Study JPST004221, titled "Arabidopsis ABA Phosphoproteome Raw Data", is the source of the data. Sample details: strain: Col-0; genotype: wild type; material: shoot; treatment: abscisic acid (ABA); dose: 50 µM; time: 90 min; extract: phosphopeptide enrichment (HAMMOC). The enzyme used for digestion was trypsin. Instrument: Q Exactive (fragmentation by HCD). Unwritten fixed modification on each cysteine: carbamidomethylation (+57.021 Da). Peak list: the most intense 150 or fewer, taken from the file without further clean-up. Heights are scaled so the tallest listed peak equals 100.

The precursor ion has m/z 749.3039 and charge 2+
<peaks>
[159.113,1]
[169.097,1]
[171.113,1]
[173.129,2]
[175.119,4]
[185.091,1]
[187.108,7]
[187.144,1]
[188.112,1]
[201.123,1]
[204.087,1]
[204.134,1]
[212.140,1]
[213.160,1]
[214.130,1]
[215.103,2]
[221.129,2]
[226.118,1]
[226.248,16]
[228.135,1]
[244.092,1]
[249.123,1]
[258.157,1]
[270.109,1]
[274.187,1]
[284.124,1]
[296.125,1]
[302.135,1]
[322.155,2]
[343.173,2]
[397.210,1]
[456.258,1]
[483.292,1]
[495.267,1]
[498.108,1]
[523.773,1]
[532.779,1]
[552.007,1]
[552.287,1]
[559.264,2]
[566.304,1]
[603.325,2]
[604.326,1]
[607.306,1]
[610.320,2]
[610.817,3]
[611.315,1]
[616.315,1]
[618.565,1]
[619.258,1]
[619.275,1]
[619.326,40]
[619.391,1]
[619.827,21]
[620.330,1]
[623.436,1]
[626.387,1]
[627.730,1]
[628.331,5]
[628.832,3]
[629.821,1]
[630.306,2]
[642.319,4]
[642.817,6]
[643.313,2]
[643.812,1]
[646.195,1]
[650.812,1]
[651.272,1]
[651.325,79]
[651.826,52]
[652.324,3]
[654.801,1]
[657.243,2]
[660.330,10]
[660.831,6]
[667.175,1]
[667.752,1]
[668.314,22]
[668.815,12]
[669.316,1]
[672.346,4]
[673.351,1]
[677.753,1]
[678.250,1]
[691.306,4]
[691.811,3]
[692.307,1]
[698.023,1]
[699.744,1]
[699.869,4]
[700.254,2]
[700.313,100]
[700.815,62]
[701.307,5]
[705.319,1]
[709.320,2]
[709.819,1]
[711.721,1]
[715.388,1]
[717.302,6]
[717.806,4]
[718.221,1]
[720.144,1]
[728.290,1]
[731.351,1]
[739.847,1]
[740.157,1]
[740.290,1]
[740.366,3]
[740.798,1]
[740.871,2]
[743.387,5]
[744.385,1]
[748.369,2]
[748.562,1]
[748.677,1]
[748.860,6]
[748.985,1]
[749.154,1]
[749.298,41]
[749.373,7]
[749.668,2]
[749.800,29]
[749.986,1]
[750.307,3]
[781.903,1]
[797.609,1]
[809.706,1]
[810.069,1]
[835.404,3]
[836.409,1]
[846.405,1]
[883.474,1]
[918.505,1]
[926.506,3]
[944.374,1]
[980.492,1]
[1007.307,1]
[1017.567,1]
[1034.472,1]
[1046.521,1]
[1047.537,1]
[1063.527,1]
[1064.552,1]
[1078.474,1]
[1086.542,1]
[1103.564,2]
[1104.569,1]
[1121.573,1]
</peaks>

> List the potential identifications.
RGELFS(+79.97)APAS(+79.97)M(+15.99)R - secure, 99%

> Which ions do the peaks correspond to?
mz,ion
175.12,y(1)
214.13,b(2)
258.16,y(2)-CH4SO
322.16,y(2)
343.17,b(3)
456.26,b(4)
559.26,y(5)-H3PO4
603.33,b(5)
604.33,b(5) 13C
630.31,y(6)-H3PO4
657.24,y(5)
672.35,b(6)-H3PO4
673.35,b(6)-H3PO4 13C
700.31,precursor-H3PO4 2+
700.82,precursor-H3PO4 2+ 13C
717.30,precursor-CH4SO 2+
717.81,precursor-CH4SO 2+ 13C
740.29,precursor-H2O 2+
740.80,precursor-H2O 2+ 13C
743.39,b(7)-H3PO4
744.39,b(7)-H3PO4 13C
749.30,precursor 2+
749.80,precursor 2+ 13C
750.31,precursor 2+ 13C2
944.37,y(8)-H3PO4
1078.47,b(10)-H3PO4

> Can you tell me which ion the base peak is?
The ion precursor-H3PO4 2+ accounts for m/z 700.313: the whole peptide after loss of phosphoric acid.